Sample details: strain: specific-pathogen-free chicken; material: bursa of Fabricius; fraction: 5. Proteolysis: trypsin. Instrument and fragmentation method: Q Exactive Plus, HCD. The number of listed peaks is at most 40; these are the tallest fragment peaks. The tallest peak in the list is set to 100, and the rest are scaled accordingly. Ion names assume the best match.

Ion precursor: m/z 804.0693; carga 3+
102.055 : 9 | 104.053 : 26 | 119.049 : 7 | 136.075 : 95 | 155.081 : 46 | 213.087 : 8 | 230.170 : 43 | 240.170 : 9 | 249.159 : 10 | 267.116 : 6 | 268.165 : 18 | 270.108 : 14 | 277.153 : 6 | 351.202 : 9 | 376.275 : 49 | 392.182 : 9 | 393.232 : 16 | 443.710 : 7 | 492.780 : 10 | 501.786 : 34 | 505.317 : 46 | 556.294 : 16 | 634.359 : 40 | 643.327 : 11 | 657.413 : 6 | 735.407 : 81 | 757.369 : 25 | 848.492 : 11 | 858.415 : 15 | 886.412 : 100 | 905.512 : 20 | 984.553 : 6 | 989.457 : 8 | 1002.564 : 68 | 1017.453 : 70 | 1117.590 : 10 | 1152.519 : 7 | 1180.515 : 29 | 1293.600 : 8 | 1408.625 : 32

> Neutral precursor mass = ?
A neutral mass of 2409.186 Da follows from (m/z − 1.00728) × 3.

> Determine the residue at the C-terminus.
Lysine (K)

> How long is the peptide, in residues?
16 residues.

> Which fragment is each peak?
[(102.055, "imm E"), (104.053, "imm M"), (136.075, "imm Y"), (155.081, "internal PG"), (213.087, "internal DP"), (230.170, "cleaved tag"), (249.159, "internal YL-28"), (268.165, "internal PGL"), (270.108, "internal DPG"), (277.153, "internal YL"), (376.275, "y1"), (392.182, "internal YLD"), (393.232, "b1"), (492.780, "y7-18^2"), (501.786, "y7^2"), (505.317, "y2"), (556.294, "b2"), (634.359, "y3"), (643.327, "b3"), (735.407, "y4"), (757.369, "b4"), (848.492, "y5"), (858.415, "a5"), (886.412, "b5"), (905.512, "y6"), (984.553, "y7-18"), (989.457, "a6"), (1002.564, "y7"), (1017.453, "b6"), (1117.590, "y8"), (1152.519, "a7"), (1180.515, "b7"), (1293.600, "b8"), (1408.625, "b9")]

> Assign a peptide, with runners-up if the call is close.
- [TMT6plex]-YYSNEMYLDPGLTEEK[TMT6plex] (confidence 0.99)